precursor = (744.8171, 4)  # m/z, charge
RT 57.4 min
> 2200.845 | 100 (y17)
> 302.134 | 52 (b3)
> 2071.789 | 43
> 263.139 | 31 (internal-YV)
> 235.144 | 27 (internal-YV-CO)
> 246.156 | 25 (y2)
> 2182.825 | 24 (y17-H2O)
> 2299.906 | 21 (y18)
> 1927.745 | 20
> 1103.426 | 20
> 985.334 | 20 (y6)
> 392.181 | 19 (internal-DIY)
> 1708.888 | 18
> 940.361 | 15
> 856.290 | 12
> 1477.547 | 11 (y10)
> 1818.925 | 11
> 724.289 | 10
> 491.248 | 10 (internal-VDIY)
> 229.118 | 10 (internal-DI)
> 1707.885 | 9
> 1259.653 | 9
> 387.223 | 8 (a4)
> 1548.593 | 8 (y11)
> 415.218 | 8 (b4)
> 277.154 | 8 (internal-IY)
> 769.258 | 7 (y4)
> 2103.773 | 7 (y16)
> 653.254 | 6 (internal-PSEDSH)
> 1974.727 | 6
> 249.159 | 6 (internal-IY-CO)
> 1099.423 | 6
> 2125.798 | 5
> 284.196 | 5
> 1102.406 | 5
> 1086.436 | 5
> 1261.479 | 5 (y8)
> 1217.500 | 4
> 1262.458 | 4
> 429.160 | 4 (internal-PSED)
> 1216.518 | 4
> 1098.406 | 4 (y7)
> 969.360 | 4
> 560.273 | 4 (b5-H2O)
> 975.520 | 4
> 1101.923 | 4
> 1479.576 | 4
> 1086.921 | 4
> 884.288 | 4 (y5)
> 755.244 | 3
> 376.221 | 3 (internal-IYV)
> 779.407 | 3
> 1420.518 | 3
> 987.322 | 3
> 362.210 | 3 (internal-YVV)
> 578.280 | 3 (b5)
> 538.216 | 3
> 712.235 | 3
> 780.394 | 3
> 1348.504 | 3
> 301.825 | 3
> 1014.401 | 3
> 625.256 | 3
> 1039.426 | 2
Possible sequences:
1. SVDIYVVPSEDSHASEYITDC(gsh)DAR: 0.90
Mods: glutathionylation on C21
Elemental formula: C123H186N32O50S2
Error: -1.5 ppm
Matched intensity: 62%
Backbone bonds with an ion: 14 of 23
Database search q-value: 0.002
Species: Sordaria macrospora

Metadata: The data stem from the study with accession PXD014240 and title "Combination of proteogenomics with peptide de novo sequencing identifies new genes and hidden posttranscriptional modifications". Species of origin: Sordaria macrospora. Experimental condition: strain: R19027 (wild type); genotype: wild type; genome: PRJNA391581; material: mycelium; time: 7 days; medium: BMM liquid medium; method: trypsin digestion, pH 8. Protease for the digest: trypsin.